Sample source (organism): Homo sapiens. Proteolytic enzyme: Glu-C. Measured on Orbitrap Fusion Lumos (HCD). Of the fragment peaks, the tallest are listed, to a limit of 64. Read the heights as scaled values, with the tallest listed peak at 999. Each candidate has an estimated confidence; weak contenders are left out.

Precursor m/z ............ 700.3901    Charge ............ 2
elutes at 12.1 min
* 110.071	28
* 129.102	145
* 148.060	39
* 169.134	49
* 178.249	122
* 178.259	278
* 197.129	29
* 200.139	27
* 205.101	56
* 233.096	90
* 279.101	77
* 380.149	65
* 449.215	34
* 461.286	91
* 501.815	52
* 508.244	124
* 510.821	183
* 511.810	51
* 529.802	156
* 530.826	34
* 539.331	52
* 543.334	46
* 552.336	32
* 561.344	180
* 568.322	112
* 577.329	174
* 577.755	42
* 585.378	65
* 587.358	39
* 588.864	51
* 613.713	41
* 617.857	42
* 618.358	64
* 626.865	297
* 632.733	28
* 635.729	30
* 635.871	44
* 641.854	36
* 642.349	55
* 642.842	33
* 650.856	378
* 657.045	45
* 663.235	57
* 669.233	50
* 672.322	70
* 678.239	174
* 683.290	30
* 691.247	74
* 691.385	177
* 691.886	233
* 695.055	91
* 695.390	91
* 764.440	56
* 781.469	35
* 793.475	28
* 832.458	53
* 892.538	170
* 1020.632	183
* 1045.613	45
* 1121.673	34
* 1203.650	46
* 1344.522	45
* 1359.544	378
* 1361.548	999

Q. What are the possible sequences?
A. VPNTRPVKKTME - confident

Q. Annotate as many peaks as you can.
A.
y(1)	148.060
a(2)	169.134
b(2)	197.129
internal TM-CO	205.101
internal TM	233.096
y(2)	279.101
y(3)	380.149
b(9)-H2O++	501.815
y(4)	508.244
b(9)++	510.821
b(10)-H2O++	552.336
b(10)++	561.344
b(5)	568.322
b(11)-H2O++	617.857
b(11)-H2O++ iso1	618.358
b(11)++	626.865
y(11)-H2O++	641.854
y(11)-NH3++	642.349
y(11)++	650.856
p-H2O++	691.385
p-H2O++ iso1	691.886
b(7)	764.440
y(7)	832.458
b(8)	892.538
b(9)	1020.632
b(10)	1121.673
y(10)	1203.650

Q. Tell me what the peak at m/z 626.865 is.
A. What appears at m/z 626.865 is b(11)++, namely the first 11 residues (VPNTRPVKKTM), charge 2+.

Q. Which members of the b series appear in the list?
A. b2, b5, b7, b8, b9, b10 and b11.

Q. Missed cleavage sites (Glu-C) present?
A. No missed sites.

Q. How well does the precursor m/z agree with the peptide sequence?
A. The computed m/z is 700.3899; the error is therefore +0.2 ppm.